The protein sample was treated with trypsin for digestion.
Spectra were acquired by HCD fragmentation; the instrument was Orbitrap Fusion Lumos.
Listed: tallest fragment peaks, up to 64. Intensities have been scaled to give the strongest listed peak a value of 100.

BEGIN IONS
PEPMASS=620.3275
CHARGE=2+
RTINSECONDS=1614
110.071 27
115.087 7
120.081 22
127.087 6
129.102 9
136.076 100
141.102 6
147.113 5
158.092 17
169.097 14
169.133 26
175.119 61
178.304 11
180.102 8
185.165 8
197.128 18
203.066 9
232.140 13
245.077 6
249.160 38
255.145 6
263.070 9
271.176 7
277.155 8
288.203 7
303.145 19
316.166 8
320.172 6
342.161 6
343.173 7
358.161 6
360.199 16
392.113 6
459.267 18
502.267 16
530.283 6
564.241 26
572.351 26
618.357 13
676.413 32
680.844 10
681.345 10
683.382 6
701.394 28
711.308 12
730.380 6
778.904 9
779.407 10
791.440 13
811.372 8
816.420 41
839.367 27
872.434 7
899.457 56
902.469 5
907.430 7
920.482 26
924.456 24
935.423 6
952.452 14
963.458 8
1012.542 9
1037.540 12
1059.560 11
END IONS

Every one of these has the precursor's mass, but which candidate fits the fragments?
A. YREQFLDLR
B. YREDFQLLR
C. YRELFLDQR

YREDFQLLR, candidate B. A count of matched b and y ions gives 6 for A, 10 for B and 4 for C.

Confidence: 99%
Identified fragments:
mz,ion
120.081,imm F
136.076,imm Y
158.092,y1-17
175.119,y1
245.077,internal ED
271.176,y2-17
288.203,y2
303.145,b2-17
320.172,b2
530.283,y8-17^2
564.241,b4
676.413,y5
711.308,b5
791.440,y6
811.372,a6
839.367,b6
902.469,y7-18
920.482,y7
924.456,a7
935.423,b7-17
952.452,b7
1059.560,y8-17
Likely also present: YLM[+15.9949]DELVQGR [z=2] - y2 232.140, b2 277.155, y3 360.199, y4 459.267, y5 572.351, y6 701.394, y7 816.420, y8 963.458